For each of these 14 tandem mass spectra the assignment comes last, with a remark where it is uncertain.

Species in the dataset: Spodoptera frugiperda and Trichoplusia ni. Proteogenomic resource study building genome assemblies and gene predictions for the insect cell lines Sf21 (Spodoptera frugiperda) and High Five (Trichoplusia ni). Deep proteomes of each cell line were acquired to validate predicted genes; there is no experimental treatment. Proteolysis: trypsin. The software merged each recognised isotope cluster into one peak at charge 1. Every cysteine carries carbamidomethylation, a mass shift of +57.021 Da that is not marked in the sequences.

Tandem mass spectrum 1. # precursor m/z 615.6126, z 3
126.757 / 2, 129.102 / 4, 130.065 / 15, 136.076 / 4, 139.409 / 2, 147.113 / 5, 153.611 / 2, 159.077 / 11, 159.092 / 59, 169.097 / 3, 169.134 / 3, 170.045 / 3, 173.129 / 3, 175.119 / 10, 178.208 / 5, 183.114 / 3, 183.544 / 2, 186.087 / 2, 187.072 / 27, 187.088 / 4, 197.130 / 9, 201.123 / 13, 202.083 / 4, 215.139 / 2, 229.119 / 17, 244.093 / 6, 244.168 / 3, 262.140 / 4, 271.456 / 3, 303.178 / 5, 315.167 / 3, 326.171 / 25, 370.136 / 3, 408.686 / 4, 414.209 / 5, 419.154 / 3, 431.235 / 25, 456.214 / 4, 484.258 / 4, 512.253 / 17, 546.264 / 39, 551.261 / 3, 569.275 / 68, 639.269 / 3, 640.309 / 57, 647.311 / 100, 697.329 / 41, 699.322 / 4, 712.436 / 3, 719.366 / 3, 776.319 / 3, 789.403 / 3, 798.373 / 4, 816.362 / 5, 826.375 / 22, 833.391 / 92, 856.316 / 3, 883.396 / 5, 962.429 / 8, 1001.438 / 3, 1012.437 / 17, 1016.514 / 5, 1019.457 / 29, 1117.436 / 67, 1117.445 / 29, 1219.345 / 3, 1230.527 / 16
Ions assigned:
ion	m/z
y1 +K	147.113
y2 +D	262.140
y5 +FDD	639.269
y6 +H	776.319
y9 +PED	1117.445
y10 +L	1230.527
b2 +ID	229.119
y1-H2O	129.102
a2	201.123
Ranking: {"IDAN[Deamidated]SILPEDHFDDDK": "65%"}
Observed mass: 1843.816 Da

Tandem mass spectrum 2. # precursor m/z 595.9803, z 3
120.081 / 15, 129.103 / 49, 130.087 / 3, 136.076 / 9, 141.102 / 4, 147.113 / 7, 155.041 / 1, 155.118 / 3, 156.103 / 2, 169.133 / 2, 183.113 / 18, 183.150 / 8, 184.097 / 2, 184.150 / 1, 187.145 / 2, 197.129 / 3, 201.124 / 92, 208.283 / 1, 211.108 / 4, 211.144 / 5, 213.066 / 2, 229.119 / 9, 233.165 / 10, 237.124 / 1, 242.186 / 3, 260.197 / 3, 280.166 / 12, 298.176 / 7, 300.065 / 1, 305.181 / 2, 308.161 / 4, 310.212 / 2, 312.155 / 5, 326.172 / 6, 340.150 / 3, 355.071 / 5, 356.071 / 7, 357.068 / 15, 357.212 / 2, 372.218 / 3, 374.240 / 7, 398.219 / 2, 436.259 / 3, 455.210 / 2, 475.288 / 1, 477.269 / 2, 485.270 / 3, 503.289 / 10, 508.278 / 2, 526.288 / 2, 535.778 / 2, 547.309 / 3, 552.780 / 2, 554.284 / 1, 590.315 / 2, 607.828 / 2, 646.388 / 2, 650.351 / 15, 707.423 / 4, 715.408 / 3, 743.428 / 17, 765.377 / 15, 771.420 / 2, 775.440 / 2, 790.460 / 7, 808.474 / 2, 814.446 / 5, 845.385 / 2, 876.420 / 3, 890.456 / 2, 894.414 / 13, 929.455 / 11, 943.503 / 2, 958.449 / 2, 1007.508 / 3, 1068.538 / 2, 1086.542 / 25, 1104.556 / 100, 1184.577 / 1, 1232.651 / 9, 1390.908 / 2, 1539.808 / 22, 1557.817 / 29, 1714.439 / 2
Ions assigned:
ion	m/z
y1 +K	147.113
y2 +L	260.197
y3 +N	374.240
y5 +FE	650.351
y6 +D	765.377
y7 +E	894.414
y8 +L	1007.508
y9 +P	1104.556
y9²⁺	552.780
y10 +K	1232.651
y13 +E[Dehydrated]TL	1557.817
b2 +DL	229.119
b3 +E[Dehydrated]	340.150
b5 +TL	554.284
y1-H2O	129.103
y1-NH3	130.087
y2-H2O	242.186
y3-NH3	357.212
y4-H2O	485.270
y9-H2O	1086.542
y10-H2O²⁺	607.828
y13-H2O	1539.808
b2-H2O	211.108
a2	201.124
a3	312.155
a5	526.288
internal PL-CO	183.150
internal PL	211.144
internal LE[Dehydrated]T-H2O	308.161
internal LE[Dehydrated]T	326.172
imm F	120.081
Ranking: {"DLE[Dehydrated]TLKPLEDFENLK": "40%", "DLET[Dehydrated]LKPLEDFENLK": "35%", "D[Dehydrated]LETLKPLEDFENLK": "15%"}
Protein: Acidic leucine-rich nuclear phosphoprotein 32 family member A (LOC113500458, A0A7E5WA41)
Observed mass: 1784.919 Da

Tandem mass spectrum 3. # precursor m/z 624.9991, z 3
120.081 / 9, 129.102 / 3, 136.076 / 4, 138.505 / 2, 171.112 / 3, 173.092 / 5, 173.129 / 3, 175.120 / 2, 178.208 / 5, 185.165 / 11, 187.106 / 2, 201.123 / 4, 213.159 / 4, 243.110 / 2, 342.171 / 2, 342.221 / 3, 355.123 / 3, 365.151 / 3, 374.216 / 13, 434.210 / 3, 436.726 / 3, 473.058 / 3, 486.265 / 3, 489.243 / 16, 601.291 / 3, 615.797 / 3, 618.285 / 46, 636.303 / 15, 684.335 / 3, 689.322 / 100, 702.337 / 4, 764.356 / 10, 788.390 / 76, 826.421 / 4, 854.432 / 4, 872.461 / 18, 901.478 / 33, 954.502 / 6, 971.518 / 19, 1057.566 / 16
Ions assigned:
ion	m/z
y1 +R	175.120
y3 +QA	374.216
y4 +D	489.243
y5 +E	618.285
y6 +A	689.322
y7 +V	788.390
y8 +I	901.478
y10 +GV	1057.566
b2 +VT	201.123
b6	601.291
b7 +T	702.337
b10 +IGV	971.518
b7-H2O	684.335
b9-H2O	854.432
b10-NH3	954.502
a2	173.129
internal IG	171.112
internal VI-CO	185.165
internal VI	213.159
Ranking: {"VTSQGQTIGVIVAEDQAR with an M+1 precursor": "99%"}
Chemical formula: C78H134N24O29
Calculated monoisotopic mass: 1870.9749 Da
Explained intensity: 78%
Protein: xanthine dehydrogenase (LOC113497732, A0A7E5VYN6)
Observed mass: 1871.975 Da (M+1 peak)
Stretches of unproven order: V1-T2, S3-Q6, G9-V10, Q16-A17

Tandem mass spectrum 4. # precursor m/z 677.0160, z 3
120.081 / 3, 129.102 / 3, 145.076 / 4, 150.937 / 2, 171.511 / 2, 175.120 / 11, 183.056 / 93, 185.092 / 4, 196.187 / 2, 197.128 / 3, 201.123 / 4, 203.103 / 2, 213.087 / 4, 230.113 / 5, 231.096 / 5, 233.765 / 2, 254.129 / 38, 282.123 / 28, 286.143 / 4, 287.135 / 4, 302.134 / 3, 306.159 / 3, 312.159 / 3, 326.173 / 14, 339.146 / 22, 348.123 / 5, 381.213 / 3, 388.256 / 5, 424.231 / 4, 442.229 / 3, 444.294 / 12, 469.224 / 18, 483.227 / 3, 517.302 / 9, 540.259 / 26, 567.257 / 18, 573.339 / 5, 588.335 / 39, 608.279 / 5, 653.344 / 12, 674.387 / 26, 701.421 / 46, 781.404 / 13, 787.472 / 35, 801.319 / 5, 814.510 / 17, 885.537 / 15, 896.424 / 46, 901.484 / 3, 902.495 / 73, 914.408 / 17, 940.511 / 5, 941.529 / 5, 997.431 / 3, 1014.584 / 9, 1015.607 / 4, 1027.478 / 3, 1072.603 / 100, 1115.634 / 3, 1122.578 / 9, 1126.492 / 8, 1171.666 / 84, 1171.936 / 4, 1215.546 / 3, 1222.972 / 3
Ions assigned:
ion	m/z
y4	388.256
y5 +E	517.302
y6 +A	588.335
y7 +L	701.421
y8 +L	814.510
y9 +A	885.537
y10 +E	1014.584
y11 +T	1115.634
b2 +DP	213.087
b4 +TK	442.229
b7 +DEN[Deamidated]	801.319
b8 +L	914.408
b11 +TEA	1215.546
b11²⁺	608.279
y1-H2O	129.102
y2-NH3	201.123
b9-H2O	997.431
b10-H2O	1126.492
a2	185.092
a3	286.143
internal TEA	302.134
Ranking: {"DPTKDEN[Deamidated]LTEALLAEGLAK": "95%"}
Chemical formula: C87H145N21O34
Calculated monoisotopic mass: 2028.0263 Da
Precursor mass error: -0.1 ppm
Explained intensity: 21%
Protein: Staphylococcal nuclease domain-containing protein 1 (LOC113498757, A0A7E5W287)
Observed mass: 2028.026 Da
Stretches of unproven order: D1-P2, T3-K4, D5-N7, G16-K19

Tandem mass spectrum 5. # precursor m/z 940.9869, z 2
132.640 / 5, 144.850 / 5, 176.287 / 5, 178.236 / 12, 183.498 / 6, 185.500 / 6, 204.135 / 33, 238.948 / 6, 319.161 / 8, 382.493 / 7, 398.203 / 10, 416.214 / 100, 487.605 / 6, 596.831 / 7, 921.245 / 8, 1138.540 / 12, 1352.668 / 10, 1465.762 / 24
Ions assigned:
ion	m/z
y2 +GK	204.135
y3 +N[Deamidated]	319.161
y4 +P	416.214
b10	1138.540
b12 +LT	1352.668
b13 +I	1465.762
y4-H2O	398.203
Ranking: {"KPTFEVTDGYLTIPN[Deamidated]GK": "80%"}
Observed mass: 1879.959 Da

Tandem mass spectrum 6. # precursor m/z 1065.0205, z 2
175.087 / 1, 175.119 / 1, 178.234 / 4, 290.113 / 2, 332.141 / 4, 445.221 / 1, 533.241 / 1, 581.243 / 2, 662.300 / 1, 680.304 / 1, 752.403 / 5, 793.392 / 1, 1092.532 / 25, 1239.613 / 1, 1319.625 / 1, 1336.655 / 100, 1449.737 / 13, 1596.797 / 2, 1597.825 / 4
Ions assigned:
ion	m/z
y1 +R	175.119
y6	752.403
y10	1092.532
y11 +F	1239.613
y12 +P	1336.655
y13 +L	1449.737
y14 +F	1596.797
b5	533.241
b6 +F	680.304
b7 +L	793.392
y12-NH3	1319.625
b6-H2O	662.300
internal SW[Oxidation]	290.113
Ranking: {"VGSSW[Oxidation]FLPFPGADESVVYR": "35%"}
Observed mass: 2128.026 Da

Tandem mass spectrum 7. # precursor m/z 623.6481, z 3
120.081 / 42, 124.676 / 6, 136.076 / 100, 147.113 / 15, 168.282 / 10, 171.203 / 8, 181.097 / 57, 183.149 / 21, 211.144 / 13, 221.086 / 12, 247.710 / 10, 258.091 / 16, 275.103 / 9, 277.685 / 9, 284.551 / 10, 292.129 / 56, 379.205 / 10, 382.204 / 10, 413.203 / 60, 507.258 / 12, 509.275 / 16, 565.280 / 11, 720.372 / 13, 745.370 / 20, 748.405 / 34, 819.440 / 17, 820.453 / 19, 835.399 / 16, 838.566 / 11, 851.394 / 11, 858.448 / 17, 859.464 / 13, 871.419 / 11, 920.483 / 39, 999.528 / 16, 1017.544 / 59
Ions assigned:
ion	m/z
y1 +K	147.113
y3 +TM	379.205
y4 +Q	507.258
y6 +LQ	748.405
y7 +A	819.440
y8 +T	920.483
y9 +P	1017.544
y9²⁺	509.275
b2 +YQ	292.129
b7	851.394
y3-H2O²⁺	181.097
y9-H2O	999.528
b2-NH3	275.103
internal PL-CO	183.149
internal PL	211.144
internal PLSD	413.203
imm F	120.081
imm Y	136.076
Ranking: {"YQPLSDFPTALQQTMK with an M+1 precursor": "99%"}
Chemical formula: C84H130N20O26S
Calculated monoisotopic mass: 1866.9186 Da
Explained intensity: 73%
Protein: Hemolin (LOC113508005, A0A7E5X0Q0)
Observed mass: 1867.922 Da (M+1 peak)
Stretches of unproven order: Y1-Q2, P3-F7, L11-Q12, T14-M15

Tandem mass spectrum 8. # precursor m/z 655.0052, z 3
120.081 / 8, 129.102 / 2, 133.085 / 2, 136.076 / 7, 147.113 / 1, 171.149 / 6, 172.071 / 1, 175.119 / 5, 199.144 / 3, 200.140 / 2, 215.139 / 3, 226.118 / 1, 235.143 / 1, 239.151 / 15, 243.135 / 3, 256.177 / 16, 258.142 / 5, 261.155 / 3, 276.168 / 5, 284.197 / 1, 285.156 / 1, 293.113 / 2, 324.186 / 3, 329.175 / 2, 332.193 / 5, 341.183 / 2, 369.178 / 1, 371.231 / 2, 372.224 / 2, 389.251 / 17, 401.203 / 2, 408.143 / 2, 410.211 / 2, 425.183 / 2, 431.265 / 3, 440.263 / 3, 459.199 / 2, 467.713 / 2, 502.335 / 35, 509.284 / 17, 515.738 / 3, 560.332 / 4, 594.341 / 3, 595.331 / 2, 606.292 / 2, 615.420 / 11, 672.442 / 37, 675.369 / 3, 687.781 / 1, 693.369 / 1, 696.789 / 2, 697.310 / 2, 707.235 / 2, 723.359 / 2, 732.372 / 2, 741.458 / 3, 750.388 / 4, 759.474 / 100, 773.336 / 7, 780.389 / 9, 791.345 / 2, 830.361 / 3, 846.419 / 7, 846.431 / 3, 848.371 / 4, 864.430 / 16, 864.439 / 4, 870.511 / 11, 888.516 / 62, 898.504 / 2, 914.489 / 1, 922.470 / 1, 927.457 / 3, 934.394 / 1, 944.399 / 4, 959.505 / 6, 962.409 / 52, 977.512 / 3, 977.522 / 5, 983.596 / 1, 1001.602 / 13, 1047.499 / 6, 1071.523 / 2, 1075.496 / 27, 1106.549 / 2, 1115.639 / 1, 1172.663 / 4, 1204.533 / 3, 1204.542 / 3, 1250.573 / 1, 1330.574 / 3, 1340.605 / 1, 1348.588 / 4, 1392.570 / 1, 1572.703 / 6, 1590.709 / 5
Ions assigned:
ion	m/z
y1 +R	175.119
y2 +T	276.168
y3 +L	389.251
y4 +I	502.335
y5 +I	615.420
y6 +G	672.442
y7 +S	759.474
y8 +E	888.516
y9 +L	1001.602
y10 +N	1115.639
y11 +G	1172.663
b2 +VR	256.177
b4 +PS	440.263
b7 +S[Phospho]PS	791.345
b8 +G	848.371
b9 +N	962.409
b10 +L	1075.496
b11 +E	1204.533
b13 +SG	1348.588
y3-NH3	372.224
y7-H2O	741.458
y7-H2O²⁺	371.231
y8-H2O	870.511
y9-H2O	983.596
b2-NH3	239.151
b2-NH3²⁺	120.081
b5-H3PO4	509.284
b7-H3PO4	693.369
b7-H2O	773.336
b8-H3PO4	750.388
b8-H2O	830.361
b9-H3PO4	864.430
b9-H2O	944.399
b10-H3PO4	977.512
b13-H2O	1330.574
a10	1047.499
internal GN	172.071
internal LT	215.139
internal LE	243.135
internal GII	284.197
internal GNL	285.156
Ranking: {"VRPSS[Phospho]PSGNLESGIILTR": "95%"}
Chemical formula: C80H140N25O30P
Calculated monoisotopic mass: 1961.9936 Da
Precursor mass error: +0.1 ppm
Explained intensity: 77%
Protein: Ankyrin repeat domain-containing protein 17 isoform X1 (LOC113496677, A0A7E5VUF2)
Observed mass: 1961.994 Da
Stretches of unproven order: V1-R2, P3-S4, S5-S7

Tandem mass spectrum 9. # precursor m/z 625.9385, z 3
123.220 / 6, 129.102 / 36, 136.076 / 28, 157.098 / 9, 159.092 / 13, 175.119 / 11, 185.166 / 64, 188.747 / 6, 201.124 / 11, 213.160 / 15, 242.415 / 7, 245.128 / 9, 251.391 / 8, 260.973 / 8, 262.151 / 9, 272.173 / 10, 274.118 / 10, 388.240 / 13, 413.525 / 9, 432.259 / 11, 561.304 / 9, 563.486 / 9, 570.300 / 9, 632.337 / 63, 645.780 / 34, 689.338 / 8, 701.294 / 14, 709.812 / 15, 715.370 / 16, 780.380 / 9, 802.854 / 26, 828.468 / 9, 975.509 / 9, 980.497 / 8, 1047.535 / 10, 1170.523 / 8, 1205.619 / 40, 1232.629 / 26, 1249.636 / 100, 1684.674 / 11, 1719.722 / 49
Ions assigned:
ion	m/z
y1 +R	175.119
y3 +GR	388.240
y11²⁺	645.780
y12²⁺ +Q	709.812
y13²⁺ +W	802.854
y14 +D	1719.722
b2 +GV	157.098
y12-NH3²⁺	701.294
b15-NH3	1684.674
a2	129.102
imm W	159.092
Ranking: {"GVDWQWEDQDGGN[Deamidated]GRR": "90%"}
Chemical formula: C78H110N26O29
Calculated monoisotopic mass: 1874.7932 Da
Precursor mass error: +0.2 ppm
Explained intensity: 30%
Observed mass: 1874.794 Da
Stretches of unproven order: G1-V2, W6-N13, G14-R15

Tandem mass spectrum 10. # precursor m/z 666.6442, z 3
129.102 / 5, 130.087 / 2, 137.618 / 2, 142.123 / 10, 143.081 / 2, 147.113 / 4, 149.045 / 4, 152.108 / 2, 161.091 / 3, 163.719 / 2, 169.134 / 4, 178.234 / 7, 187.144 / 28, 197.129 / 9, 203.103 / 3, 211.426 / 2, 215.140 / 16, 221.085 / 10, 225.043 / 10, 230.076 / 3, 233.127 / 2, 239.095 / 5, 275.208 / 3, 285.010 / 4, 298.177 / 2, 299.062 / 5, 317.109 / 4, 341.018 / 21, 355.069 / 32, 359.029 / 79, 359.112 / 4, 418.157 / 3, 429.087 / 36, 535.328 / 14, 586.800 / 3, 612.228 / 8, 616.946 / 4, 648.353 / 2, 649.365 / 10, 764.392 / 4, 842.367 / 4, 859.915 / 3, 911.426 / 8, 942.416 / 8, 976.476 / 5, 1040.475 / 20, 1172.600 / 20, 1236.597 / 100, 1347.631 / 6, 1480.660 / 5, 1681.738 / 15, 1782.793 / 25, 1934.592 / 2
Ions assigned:
ion	m/z
y1 +K	147.113
y2 +K	275.208
y4 +PY	535.328
y5 +N	649.365
y6 +D	764.392
y7 +M[Oxidation]	911.426
y8 +E	1040.475
y10 +PV	1236.597
y12 +DE	1480.660
y14 +SN	1681.738
y15 +T	1782.793
y16²⁺ +T	942.416
b2 +IT	215.140
y1-H2O	129.102
y1-NH3	130.087
y8-CH4SO	976.476
y10-CH4SO	1172.600
y11-H2O	1347.631
b2-H2O	197.129
b3-H2O	298.177
a2	187.144
internal TT	203.103
internal ND	230.076
internal SND	317.109
internal TSND	418.157
Ranking: {"ITTSNDEPVEM[Oxidation]DNPYKK with an M+1 precursor": "99%"}
Chemical formula: C84H133N21O33S
Calculated monoisotopic mass: 1995.9095 Da
Explained intensity: 54%
Protein: 28S ribosomal protein S18c, mitochondrial (LOC113494957, A0A7E5VLY6)
Observed mass: 1996.911 Da (M+1 peak)
Stretches of unproven order: S4-N5, D6-E7, P8-V9, P14-Y15

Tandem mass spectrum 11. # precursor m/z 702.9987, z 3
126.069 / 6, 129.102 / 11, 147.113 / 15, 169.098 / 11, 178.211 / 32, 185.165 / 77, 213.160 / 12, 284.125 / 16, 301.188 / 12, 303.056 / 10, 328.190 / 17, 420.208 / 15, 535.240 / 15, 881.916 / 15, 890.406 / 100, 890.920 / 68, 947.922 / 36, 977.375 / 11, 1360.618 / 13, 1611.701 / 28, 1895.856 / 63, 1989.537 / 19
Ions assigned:
ion	m/z
y1 +K	147.113
y4 +SAD	420.208
y5 +D	535.240
y9	977.375
y16²⁺	890.406
y17²⁺ +D	947.922
b2 +VI	213.160
b3 +D	328.190
y1-H2O	129.102
a2	185.165
Ranking: {"VIDP[Oxidation]ALYVSRPDDDDSADK": "30%", "VIDPALYVSRP[Oxidation]DDDDSADK": "5%"}
Observed mass: 2105.974 Da

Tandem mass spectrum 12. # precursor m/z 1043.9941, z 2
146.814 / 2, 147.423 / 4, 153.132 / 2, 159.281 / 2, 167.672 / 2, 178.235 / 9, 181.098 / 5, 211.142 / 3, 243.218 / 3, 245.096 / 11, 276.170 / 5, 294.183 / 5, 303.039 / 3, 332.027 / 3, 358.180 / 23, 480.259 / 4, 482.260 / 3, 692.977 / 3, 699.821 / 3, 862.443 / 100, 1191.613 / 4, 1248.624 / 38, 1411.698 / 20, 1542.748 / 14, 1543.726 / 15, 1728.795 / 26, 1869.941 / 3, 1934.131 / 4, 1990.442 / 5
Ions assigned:
ion	m/z
y7	862.443
y10 +TLD	1191.613
y11 +G	1248.624
y12 +Y	1411.698
y13 +M	1542.748
y14 +W	1728.795
b2 +M[Oxidation]P	245.096
b3 +I	358.180
b2-CH4SO	181.098
b3-CH4SO	294.183
b4-CH4SO	480.259
Ranking: {"M[Oxidation]PIWMYGTLDPTEVNFR with an M+1 precursor": "80%", "MP[Oxidation]IWMYGTLDPTEVNFR with an M+1 precursor": "10%"}
Protein: Protein yellow (LOC113498622, A0A7E5W1J7)
Observed mass: 2085.974 Da (M+1 peak)

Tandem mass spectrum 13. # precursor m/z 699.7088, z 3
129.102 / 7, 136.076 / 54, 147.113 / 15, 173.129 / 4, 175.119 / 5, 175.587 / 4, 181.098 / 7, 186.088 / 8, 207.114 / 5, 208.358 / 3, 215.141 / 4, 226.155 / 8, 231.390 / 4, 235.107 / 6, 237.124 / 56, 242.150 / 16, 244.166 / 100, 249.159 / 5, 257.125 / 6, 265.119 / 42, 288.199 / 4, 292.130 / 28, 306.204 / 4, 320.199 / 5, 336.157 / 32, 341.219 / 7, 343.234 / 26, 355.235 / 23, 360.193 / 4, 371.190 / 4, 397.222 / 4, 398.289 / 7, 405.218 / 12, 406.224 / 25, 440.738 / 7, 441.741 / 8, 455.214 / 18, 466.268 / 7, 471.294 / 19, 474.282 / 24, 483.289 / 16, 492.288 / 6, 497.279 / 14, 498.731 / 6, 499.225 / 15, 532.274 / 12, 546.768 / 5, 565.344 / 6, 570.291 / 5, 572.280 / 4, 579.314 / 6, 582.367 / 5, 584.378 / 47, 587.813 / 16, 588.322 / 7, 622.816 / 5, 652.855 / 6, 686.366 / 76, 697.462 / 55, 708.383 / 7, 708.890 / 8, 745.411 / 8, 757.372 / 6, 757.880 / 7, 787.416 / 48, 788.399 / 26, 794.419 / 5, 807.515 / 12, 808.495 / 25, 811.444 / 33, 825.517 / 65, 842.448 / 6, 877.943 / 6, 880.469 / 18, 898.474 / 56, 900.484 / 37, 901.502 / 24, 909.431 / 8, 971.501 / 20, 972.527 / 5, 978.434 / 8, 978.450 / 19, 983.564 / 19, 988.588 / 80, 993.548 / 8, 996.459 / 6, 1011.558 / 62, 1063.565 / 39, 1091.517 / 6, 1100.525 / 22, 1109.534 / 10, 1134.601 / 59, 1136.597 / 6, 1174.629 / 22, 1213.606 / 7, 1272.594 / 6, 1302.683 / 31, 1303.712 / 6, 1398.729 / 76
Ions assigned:
ion	m/z
y1 +K	147.113
y2 +P	244.166
y3 +V	343.234
y4 +Q	471.294
y5 +L	584.378
y6 +I	697.462
y7 +Q	825.517
y8 +Y	988.588
y11 +DSL	1303.712
b3 +RKL	398.289
b8	909.431
b8²⁺	455.214
b9 +S	996.459
b9²⁺	498.731
b10 +L	1109.534
b11 +Y	1272.594
b13²⁺ +QI	757.372
b15²⁺ +LQ	877.943
y1-H2O	129.102
y2-H2O	226.155
y7-NH3	808.495
b6-H3PO4²⁺	320.199
b8-H3PO4	811.444
b8-H3PO4²⁺	406.224
b9-H3PO4	898.474
b9-H2O	978.434
b10-H3PO4	1011.558
b10-H2O	1091.517
b10-NH3²⁺	546.768
b11-H3PO4	1174.629
b11-H3PO4²⁺	587.813
b12-H3PO4	1302.683
b13-H3PO4²⁺	708.383
internal QI	242.150
internal YQ	292.130
internal LQV	341.219
internal QIL	355.235
imm Y	136.076
b13-H3PO4²⁺ iso1	708.890
b13²⁺ iso1	757.880
Ranking: {"RKLS[Phospho]TAGDSLYQILQVPK": "70%", "RKLST[Phospho]AGDSLYQILQVPK": "25%"}
Observed mass: 2096.105 Da

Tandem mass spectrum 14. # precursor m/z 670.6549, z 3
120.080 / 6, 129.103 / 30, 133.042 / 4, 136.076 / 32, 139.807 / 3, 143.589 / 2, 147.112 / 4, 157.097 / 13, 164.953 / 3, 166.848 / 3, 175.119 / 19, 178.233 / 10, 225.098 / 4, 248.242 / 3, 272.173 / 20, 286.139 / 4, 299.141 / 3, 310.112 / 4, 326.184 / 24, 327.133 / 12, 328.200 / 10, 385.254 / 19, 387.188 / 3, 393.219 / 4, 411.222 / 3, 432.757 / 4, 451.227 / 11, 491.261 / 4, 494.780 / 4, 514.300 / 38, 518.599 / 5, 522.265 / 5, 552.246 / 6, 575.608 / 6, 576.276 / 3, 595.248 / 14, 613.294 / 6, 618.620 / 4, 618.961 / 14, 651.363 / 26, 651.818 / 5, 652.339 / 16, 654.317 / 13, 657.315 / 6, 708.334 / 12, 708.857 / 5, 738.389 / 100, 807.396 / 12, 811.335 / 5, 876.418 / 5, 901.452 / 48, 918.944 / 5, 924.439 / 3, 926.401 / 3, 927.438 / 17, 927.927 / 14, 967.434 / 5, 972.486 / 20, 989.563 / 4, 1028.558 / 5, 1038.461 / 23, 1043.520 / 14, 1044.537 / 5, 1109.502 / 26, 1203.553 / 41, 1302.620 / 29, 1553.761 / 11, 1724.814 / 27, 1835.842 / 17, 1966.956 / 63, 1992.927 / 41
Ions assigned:
ion	m/z
y1 +R	175.119
y2 +P	272.173
y3 +L	385.254
y4 +E	514.300
y5 +H	651.363
y5²⁺	326.184
y6 +S	738.389
y7 +Y	901.452
y7²⁺	451.227
y8 +A	972.486
y9 +A	1043.520
y9²⁺	522.265
y10 +C	1203.553
y11 +V	1302.620
y11²⁺	651.818
y15	1724.814
y15³⁺	575.608
y16²⁺ +E	927.438
y16³⁺	618.620
b1 +[Carbamyl]-I	157.097
b2 +E	286.139
b5 +GDH	595.248
b6 +I	708.334
b7 +V	807.396
b8 +C	967.434
b9 +A	1038.461
b10 +A	1109.502
b16	1835.842
a1	129.103
internal SH	225.098
internal GDH	310.112
imm C(cam)	133.042
imm Y	136.076
Ranking: {"[Carbamyl]-IEGDHIVCAAYSHELPR": "90%"}
Chemical formula: C86H132N26O28S
Calculated monoisotopic mass: 2008.9425 Da
Precursor mass error: +0.2 ppm
Explained intensity: 68%
Observed mass: 2008.943 Da
Stretches of unproven order: G3-H5